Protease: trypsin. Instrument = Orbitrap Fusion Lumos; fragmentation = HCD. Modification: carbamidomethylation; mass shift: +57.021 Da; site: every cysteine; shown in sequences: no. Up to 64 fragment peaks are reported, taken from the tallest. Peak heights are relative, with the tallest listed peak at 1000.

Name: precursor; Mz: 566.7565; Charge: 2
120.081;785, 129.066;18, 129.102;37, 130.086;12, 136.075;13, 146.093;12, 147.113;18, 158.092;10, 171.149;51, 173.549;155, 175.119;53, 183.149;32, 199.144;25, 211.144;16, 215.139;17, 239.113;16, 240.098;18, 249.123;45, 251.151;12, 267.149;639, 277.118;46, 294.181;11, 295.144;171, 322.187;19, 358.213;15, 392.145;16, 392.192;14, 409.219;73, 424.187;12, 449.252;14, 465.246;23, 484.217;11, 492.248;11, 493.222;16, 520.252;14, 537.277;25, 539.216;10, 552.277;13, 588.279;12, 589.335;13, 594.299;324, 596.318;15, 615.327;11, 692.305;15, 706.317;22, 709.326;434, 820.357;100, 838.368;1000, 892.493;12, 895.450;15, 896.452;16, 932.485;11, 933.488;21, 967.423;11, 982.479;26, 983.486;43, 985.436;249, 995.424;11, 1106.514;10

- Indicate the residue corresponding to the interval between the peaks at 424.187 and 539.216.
  It works out to 115.029, which fits aspartate (D) (residue mass 115.027).

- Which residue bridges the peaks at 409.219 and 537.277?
  Here the gap is 128.058, a match for glutamine (Q) with its residue mass of 128.059.

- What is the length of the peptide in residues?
  The peptide has 9 residues.

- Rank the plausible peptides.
  FFEDGQSFR - 99%

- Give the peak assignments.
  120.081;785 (immonium F), 129.066;18 (unassigned), 129.102;37 (unassigned), 130.086;12 (unassigned), 136.075;13 (unassigned), 146.093;12 (unassigned), 147.113;18 (unassigned), 158.092;10 (y1-NH3), 171.149;51 (unassigned), 173.549;155 (unassigned), 175.119;53 (y1), 183.149;32 (unassigned), 199.144;25 (unassigned), 211.144;16 (unassigned), 215.139;17 (unassigned), 239.113;16 (unassigned), 240.098;18 (unassigned), 249.123;45 (int(FE-CO)), 251.151;12 (unassigned), 267.149;639 (a2), 277.118;46 (int(FE)), 294.181;11 (unassigned), 295.144;171 (b2), 322.187;19 (y2), 358.213;15 (unassigned), 392.145;16 (int(FED)), 392.192;14 (y3-NH3), 409.219;73 (y3), 424.187;12 (b3), 449.252;14 (unassigned), 465.246;23 (unassigned), 484.217;11 (y8-H2O++), 492.248;11 (unassigned), 493.222;16 (y8++), 520.252;14 (y4-NH3), 537.277;25 (y4), 539.216;10 (b4), 552.277;13 (unassigned), 588.279;12 (unassigned), 589.335;13 (unassigned), 594.299;324 (y5), 596.318;15 (unassigned), 615.327;11 (unassigned), 692.305;15 (y6-NH3), 706.317;22 (unassigned), 709.326;434 (y6), 820.357;100 (y7-H2O), 838.368;1000 (y7), 892.493;12 (unassigned), 895.450;15 (unassigned), 896.452;16 (unassigned), 932.485;11 (unassigned), 933.488;21 (unassigned), 967.423;11 (y8-H2O), 982.479;26 (unassigned), 983.486;43 (unassigned), 985.436;249 (y8), 995.424;11 (unassigned), 1106.514;10 (unassigned)

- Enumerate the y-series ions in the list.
  y1, y2, y3, y4, y5, y6, y7 and y8.